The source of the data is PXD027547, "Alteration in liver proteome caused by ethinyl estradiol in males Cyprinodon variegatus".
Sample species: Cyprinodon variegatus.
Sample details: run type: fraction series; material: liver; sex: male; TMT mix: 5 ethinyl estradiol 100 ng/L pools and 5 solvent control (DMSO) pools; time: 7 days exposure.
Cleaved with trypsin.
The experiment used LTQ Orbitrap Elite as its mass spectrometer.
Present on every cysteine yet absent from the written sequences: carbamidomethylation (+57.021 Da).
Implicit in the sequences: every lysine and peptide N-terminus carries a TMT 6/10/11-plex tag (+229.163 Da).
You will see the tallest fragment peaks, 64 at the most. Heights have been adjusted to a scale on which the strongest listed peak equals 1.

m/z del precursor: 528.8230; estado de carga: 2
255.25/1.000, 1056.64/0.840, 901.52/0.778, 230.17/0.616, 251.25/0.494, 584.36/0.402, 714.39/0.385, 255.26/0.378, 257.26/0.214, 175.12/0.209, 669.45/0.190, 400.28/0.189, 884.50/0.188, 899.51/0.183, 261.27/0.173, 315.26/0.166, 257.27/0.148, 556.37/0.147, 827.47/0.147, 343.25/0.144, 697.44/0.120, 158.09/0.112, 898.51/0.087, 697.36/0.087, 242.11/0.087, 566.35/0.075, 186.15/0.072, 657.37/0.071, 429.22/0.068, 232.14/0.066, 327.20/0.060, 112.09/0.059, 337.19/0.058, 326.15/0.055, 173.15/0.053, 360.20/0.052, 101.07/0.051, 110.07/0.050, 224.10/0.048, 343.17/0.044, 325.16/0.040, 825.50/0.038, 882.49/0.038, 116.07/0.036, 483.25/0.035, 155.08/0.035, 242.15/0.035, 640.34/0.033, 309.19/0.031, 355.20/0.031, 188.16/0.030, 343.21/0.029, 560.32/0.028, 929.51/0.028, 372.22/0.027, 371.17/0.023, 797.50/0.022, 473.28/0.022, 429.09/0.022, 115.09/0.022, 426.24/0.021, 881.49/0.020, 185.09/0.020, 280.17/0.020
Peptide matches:
1. LGPSLQGR	very strong
Modified residues: only the fixed ones
Formula: C43[13C]4H82N13[15N]O13
Error: +2.3 ppm
Matched intensity: 49%
Cleavages seen: 7 of 7
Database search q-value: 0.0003
Taxon: Cyprinodon variegatus
Stretches of unproven order: none
Ion assignments:
175.12 → y1 +R
232.14 → y2 +G
360.20 → y3 +Q
473.28 → y4 +L
560.32 → y5 +S
657.37 → y6 +P
714.39 → y7 +G
343.25 → b1 +L
400.28 → b2 +G
584.36 → b4 +PS
697.44 → b5 +L
825.50 → b6 +Q
158.09 → y1-NH3
343.17 → y3-NH3
640.34 → y6-NH3
697.36 → y7-NH3
566.35 → b4-H2O
315.26 → a1
556.37 → a4
669.45 → a5
797.50 → a6
1056.64 → p
224.10 → int(GPS-H2O)
242.11 → int(GPS)
355.20 → int(GPSL)
426.24 → int(PSLQ)
483.25 → int(PSLQG)
101.07 → Q immonium
112.09 → R-NH3 immonium
230.17 → cleaved tag